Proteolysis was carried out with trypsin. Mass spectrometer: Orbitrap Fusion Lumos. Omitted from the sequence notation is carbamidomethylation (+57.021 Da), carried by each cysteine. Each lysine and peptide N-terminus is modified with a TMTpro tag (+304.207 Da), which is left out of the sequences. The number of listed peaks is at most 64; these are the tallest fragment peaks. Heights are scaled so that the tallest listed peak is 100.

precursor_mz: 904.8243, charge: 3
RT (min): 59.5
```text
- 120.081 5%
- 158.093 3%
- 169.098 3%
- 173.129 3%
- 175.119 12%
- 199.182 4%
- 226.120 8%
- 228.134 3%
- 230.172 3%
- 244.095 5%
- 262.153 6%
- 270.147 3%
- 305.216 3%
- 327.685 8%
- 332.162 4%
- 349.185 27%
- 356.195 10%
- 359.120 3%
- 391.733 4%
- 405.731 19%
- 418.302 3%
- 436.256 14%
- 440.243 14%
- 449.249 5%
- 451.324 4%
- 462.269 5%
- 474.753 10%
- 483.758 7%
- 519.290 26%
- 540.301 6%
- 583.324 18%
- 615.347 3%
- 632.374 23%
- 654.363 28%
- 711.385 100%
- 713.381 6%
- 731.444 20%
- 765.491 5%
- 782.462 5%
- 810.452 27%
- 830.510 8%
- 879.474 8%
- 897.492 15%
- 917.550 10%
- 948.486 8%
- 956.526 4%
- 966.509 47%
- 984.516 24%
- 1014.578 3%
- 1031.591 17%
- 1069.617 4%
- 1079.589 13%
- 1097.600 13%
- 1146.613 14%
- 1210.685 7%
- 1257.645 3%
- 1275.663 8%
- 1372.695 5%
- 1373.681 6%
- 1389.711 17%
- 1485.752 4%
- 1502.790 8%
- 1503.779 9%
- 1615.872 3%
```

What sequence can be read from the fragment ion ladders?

Precursor neutral mass is 2711.451 Da (m/z 904.8243, charge state 3+).

y series from the C-terminal end, starting value H2O + H+ (19.018):
y1 175.119: +156.101 = R
y2 262.153: +87.034 = S
y3 349.185: +87.032 = S
y4 462.269: +113.084 = L/I
y5 519.290: +57.021 = G
y6 632.374: +113.084 = L/I
y7 731.444: +99.070 = V
y8 830.510: +99.066 = V
y9 917.550: +87.040 = S
y10 1031.591: +114.041 = N
y11 1146.613: +115.022 = D
y12 1275.663: +129.050 = E
y13 1389.711: +114.048 = N
y14 1502.790: +113.079 = L/I
y15 1615.872: +113.082 = L/I
From the last y ion up to MH+: 1096.59 = an open gap

With a proton (1.007) as the starting point, the b ladder from the N-terminus reads:
b1 436.256: +435.249 = M with the terminal +304.21
b2 583.324: +147.068 = F
b3 654.363: +71.039 = A
b4 711.385: +57.022 = G
b5 810.452: +99.067 = V
b6 897.492: +87.040 = S
b7 984.516: +87.024 = S
b8 1097.600: +113.084 = L/I
b9 1210.685: +113.085 = L/I

Peptide: MFAGVSSIILNEDNSVVLGISSR | calculated mass: 2711.449 Da. These steps cannot tell L from I.

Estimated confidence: 99%
Matched peaks: imm(F) 120.081, y1-NH3 158.093, y1 175.119, int LN 228.134, int NE 244.095, y2 262.153, whole tag 305.216, y3-NH3 332.162, y3 349.185, int NED 359.120, b1 436.256, y4 462.269, y5 519.290, b2 583.324, y6-NH3 615.347, y6 632.374, b3 654.363, b4 711.385, y7 731.444, a5 782.462, b5 810.452, y8 830.510, b6-H2O 879.474, b6 897.492, y9 917.550, a7 956.526, b7-H2O 966.509, b7 984.516, y10 1031.591, b8-H2O 1079.589, b8 1097.600, y11 1146.613, b9 1210.685, y12-H2O 1257.645, y12 1275.663, y13 1389.711, y14-NH3 1485.752, y14 1502.790, y15 1615.872